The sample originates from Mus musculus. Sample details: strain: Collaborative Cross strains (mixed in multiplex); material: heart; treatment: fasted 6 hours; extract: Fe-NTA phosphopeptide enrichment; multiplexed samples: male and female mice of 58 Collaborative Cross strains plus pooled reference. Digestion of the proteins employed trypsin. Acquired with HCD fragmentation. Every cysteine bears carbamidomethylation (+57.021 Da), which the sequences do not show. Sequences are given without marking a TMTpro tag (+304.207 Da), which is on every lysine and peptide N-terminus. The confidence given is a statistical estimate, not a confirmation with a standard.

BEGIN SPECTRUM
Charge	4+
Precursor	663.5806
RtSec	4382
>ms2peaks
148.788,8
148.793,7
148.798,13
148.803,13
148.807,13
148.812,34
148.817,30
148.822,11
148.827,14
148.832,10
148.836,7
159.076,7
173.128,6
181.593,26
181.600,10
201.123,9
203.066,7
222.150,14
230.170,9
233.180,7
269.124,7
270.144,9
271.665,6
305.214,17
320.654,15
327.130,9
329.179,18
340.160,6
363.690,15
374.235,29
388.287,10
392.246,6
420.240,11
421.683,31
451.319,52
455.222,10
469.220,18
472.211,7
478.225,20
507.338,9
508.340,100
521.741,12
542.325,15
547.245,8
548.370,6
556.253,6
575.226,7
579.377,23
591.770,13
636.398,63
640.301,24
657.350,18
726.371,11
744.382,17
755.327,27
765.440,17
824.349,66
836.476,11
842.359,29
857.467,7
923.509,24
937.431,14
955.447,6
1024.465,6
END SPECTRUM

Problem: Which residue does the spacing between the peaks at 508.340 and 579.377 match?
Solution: The residue matching the gap of 71.037 is alanine (A), residue mass 71.037.

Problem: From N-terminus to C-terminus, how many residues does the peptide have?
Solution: It contains 22 residues.

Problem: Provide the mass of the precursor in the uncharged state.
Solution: (m/z − 1.00728) × 4 = 2650.293 Da.

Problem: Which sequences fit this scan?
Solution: S[Phospho]PADSLSSAAGASELSAEGAGK
Estimated probability: 99%

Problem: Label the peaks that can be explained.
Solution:
  159.076 internal-SA
  173.128 internal-SL-CO
  201.123 internal-SL
  203.066 internal-DS
  305.214 whole tag
  451.319 y1
  472.211 b1
  508.340 y2
  542.325 b3-H3PO4
  579.377 y3
  636.398 y4
  640.301 b3
  657.350 b4-H3PO4
  744.382 b5-H3PO4
  755.327 b4
  765.440 y5
  824.349 b5-H2O
  836.476 y6
  842.359 b5
  857.467 b6-H3PO4
  923.509 y7
  937.431 b6-H2O
  955.447 b6
  1024.465 b7-H2O

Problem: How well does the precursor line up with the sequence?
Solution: We calculate m/z 663.5819, so the error is -1.9 ppm.

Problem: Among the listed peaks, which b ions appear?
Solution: b1, b3, b4, b5 and b6.

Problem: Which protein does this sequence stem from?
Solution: Interferon regulatory factor 2-binding protein 2 (Irf2bp2, E9Q1P8), residues 250 to 271.